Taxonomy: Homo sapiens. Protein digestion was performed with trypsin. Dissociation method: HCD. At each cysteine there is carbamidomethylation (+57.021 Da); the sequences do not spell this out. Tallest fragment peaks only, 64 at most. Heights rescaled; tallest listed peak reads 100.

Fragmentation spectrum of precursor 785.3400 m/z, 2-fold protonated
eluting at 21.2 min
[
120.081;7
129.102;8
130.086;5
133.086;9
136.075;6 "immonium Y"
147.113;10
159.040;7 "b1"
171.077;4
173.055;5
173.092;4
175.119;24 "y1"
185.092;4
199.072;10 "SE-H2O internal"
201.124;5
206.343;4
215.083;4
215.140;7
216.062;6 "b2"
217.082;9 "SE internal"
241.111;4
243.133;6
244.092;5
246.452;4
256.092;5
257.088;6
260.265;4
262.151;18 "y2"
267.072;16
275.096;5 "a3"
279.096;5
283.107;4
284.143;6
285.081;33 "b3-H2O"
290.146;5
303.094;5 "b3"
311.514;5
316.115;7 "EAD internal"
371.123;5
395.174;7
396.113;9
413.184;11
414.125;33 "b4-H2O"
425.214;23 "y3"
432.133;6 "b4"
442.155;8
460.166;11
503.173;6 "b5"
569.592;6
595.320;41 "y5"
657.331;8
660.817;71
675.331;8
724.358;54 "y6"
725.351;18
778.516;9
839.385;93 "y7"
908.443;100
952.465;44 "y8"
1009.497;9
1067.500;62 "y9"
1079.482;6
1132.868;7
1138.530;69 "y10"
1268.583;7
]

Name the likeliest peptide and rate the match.
(carb)-N(deam)GSEADIDEGLYSR (prob. 99%)

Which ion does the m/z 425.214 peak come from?
At m/z 425.214: y3, corresponding to the last 3 residues (YSR), charge 1+.

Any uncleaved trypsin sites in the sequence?
No, none.

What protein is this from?
Ubiquitin-like modifier-activating enzyme 1 (UBA1, P22314), residues 44 to 57.

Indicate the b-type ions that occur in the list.
b1, b2, b3, b4 and b5.